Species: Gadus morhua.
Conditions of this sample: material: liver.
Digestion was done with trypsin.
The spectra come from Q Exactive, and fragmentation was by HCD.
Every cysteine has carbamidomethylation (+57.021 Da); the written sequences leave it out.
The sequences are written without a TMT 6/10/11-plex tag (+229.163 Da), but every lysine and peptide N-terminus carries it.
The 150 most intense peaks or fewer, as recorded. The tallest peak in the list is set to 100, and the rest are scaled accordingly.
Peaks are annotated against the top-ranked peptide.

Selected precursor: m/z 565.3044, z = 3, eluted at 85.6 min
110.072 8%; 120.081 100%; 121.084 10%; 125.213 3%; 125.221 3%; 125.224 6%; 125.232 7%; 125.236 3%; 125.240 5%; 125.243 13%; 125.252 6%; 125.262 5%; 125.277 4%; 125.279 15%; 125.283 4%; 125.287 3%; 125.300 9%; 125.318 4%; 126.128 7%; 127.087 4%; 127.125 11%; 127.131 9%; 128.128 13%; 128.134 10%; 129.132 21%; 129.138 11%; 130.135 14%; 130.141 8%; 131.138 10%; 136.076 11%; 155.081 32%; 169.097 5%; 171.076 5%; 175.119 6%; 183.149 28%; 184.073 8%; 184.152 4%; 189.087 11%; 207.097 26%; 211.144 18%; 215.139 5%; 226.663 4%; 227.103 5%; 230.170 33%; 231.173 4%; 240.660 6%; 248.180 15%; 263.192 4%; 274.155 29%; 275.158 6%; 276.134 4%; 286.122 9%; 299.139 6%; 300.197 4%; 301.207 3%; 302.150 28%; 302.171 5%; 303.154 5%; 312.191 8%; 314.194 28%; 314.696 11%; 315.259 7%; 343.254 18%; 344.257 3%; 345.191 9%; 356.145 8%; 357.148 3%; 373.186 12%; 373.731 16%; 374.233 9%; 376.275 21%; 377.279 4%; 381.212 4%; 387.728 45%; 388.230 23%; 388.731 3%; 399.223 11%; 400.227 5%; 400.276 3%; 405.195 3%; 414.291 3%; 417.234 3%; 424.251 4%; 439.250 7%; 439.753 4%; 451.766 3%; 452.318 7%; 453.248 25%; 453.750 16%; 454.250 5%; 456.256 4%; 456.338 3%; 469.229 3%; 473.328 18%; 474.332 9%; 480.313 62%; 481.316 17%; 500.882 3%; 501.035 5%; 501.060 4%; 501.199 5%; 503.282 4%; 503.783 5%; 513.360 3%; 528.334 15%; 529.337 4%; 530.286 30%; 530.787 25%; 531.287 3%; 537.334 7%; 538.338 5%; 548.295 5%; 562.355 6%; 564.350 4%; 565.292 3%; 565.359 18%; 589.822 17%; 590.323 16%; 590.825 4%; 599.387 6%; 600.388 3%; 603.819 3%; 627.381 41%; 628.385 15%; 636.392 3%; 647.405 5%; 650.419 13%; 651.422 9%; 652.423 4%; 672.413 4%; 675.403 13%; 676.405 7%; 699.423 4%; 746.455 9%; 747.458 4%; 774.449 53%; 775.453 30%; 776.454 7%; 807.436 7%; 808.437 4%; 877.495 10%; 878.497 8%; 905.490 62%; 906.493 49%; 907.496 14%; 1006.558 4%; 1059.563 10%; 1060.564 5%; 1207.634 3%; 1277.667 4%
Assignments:
207.097,y(2)
417.234,y(4)
343.254,b(1)
480.313,b(2)
240.660,b(2)++
627.381,b(3)
314.194,b(3)++
774.449,b(4)
387.728,b(4)++
905.490,b(5)
453.248,b(5)++
1059.563,b(7)
530.286,b(7)++
603.819,b(8)++
1277.667,b(9)
189.087,y(2)-H2O
302.171,y(3)-H2O
399.223,y(4)-H2O
315.259,a(1)
452.318,a(2)
599.387,a(3)
746.455,a(4)
877.495,a(5)
127.087,PG-CO internal
155.081,PG internal
169.097,AP internal
183.149,PL-CO internal
211.144,PL internal
215.139,LT internal
276.134,GFA internal
286.122,MPG internal
302.150,PGF internal
312.191,PLT internal
373.186,PGFA internal
110.072,immonium H
120.081,immonium F
230.170,intact tag
126.128,reporter ion
127.125,reporter ion
127.131,reporter ion
128.128,reporter ion
128.134,reporter ion
129.132,reporter ion
129.138,reporter ion
130.135,reporter ion
130.141,reporter ion
131.138,reporter ion
121.084,immonium F M+1
184.152,PL-CO internal M+1
231.173,intact tag M+1
303.154,PGF internal M+1
314.696,b(3)++ M+1
344.257,b(1) M+1
388.230,b(4)++ M+1
388.731,b(4)++ M+2
400.227,y(4)-H2O M+1
453.750,b(5)++ M+1
454.250,b(5)++ M+2
481.316,b(2) M+1
530.787,b(7)++ M+1
531.287,b(7)++ M+2
600.388,a(3) M+1
628.385,b(3) M+1
747.458,a(4) M+1
775.453,b(4) M+1
776.454,b(4) M+2
878.497,a(5) M+1
906.493,b(5) M+1
907.496,b(5) M+2
1060.564,b(7) M+1
Top hit: LHFFMPGFAPLTS
Confidence in the match: 99%
Runners-up: none found
Elemental formula: C80[13C]4H121N16[15N]O18S
Calculated monoisotopic mass: 1692.8901 Da
Mass error: +0.8 ppm
Matched intensity: 68%
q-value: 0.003
Stretches of unproven order: P6-G7, P10-L11, T12-S13